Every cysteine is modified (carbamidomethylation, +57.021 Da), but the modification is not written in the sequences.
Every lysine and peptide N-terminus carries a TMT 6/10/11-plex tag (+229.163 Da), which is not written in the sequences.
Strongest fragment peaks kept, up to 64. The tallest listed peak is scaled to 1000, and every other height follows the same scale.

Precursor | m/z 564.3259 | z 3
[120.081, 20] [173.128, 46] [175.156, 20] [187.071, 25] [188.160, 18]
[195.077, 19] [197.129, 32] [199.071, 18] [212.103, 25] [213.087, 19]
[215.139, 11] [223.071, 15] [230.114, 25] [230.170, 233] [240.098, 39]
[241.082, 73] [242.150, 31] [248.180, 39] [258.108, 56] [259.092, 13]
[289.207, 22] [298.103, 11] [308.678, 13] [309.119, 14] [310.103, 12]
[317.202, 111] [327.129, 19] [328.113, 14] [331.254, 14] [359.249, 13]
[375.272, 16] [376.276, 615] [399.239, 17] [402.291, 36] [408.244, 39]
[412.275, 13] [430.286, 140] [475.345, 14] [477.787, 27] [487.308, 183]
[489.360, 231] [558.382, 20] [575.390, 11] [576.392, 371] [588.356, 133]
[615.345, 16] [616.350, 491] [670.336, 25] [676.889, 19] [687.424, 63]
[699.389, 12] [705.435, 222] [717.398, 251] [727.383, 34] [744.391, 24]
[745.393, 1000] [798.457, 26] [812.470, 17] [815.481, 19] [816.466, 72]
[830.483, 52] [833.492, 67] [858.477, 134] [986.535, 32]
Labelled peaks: y1 +K at 376.28, y2 +L at 489.36, y3 +S at 576.39, y4 +E at 705.44, y5 +Q at 833.49, b1 +S at 317.20, b2 +L at 430.29, b3 +G at 487.31, b4 +E at 616.35, b5 +E at 745.39, b6 +I at 858.48, b7 +Q at 986.54, y1-NH3 at 359.25, y3-H2O at 558.38, y4-H2O at 687.42, y5-H2O at 815.48, y5-NH3 at 816.47, y5-H2O++ at 408.24, b2-H2O at 412.28, b5-H2O at 727.38, a1 at 289.21, a2 at 402.29, a4 at 588.36, a5 at 717.40, a6 at 830.48, internal GE at 187.07, internal QE-CO at 230.11, internal QE-H2O at 240.10, internal EE-H2O at 241.08, internal IQ at 242.15, internal QE at 258.11, internal EE at 259.09, intact tag at 230.17
Peptide candidates:
1. SLGEEIQESLK: 99%
Modified residues: only the fixed ones; Chemical formula: C68[13C]8H129N15[15N]2O25; Calculated mass: 1689.9555 Da; Mass error: +0.2 ppm; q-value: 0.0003; Protein's organism: Homo sapiens; Stretches of unproven order: none

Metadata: The biological material was derived from Homo sapiens. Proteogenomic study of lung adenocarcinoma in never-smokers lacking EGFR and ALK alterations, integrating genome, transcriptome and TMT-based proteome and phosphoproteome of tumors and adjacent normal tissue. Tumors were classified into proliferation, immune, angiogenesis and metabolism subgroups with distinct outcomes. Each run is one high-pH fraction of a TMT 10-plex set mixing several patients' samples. Sample details: material: lung tissue; clinical group: never-smoker lung adenocarcinoma without EGFR or ALK alteration; extract: tryptic peptides, high-pH reversed-phase fraction, global proteome; fraction: 6. Digestion of the proteins employed trypsin. MS2 spectra: HCD, acquired on Q Exactive.